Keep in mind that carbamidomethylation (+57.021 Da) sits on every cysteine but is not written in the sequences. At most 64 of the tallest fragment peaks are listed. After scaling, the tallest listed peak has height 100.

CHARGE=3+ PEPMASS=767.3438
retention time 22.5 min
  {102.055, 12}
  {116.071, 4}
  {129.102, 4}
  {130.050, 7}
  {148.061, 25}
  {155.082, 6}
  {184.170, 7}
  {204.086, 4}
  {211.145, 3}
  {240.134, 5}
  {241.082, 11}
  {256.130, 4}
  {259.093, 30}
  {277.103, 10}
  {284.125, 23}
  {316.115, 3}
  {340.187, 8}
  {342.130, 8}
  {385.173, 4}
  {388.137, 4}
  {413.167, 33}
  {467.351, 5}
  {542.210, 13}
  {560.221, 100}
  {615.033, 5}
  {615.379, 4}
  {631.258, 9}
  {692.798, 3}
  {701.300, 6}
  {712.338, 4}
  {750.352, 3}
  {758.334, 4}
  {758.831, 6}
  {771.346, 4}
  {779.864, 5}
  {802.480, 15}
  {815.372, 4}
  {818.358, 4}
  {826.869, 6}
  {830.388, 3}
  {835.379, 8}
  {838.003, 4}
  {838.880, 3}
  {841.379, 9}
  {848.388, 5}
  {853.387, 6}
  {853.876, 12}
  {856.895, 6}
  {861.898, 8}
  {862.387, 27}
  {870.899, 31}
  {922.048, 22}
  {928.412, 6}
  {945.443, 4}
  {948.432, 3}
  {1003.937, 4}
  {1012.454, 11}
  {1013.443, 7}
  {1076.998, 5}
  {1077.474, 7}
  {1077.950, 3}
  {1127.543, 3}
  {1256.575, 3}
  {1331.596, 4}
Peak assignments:
- 148.061: y1
- 277.103: y2
- 560.221: y5
- 631.258: y6
- 211.145: b2
- 340.187: b3
- 712.338: b6
- 841.379: b7
- 928.412: b8
- 1127.543: b10
- 1256.575: b11
- 771.346: b14²⁺
- 835.379: b15²⁺
- 870.899: b16²⁺
- 1012.454: b19²⁺
- 130.050: y1-H2O
- 259.093: y2-H2O
- 388.137: y3-H2O
- 542.210: y5-H2O
- 826.869: b15-NH3²⁺
- 861.898: b16-H2O²⁺
- 862.387: b16-NH3²⁺
- 1003.937: b19-NH3²⁺
- 155.082: internal-PG
- 284.125: internal-PGE
- 316.115: internal-GEE
- 413.167: internal-PGEE
- 102.055: imm(E)
Best hit: LPEPM[+15.9949]QESKAEGNNQAPGEEE
ID confidence: 0.99
Could also be: none
Mods: oxidation on M5 | Chemical formula: C93H146N26O40S | Calculated monoisotopic mass: 2298.9910 Da | Mass error: +8.1 ppm | Protein's organism: Homo sapiens | Measured neutral mass: 2299.010 Da | Residues whose order the peaks leave open: L1-P2, P4-Q6, K9-A10, G12-N14, P17-E19

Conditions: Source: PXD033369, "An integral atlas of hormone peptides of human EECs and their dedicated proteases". Sample from Homo sapiens. Recorded for this sample: genotype: wild type. The samples were not digested with a protease. Mass spectrometer used: Orbitrap Exploris 480.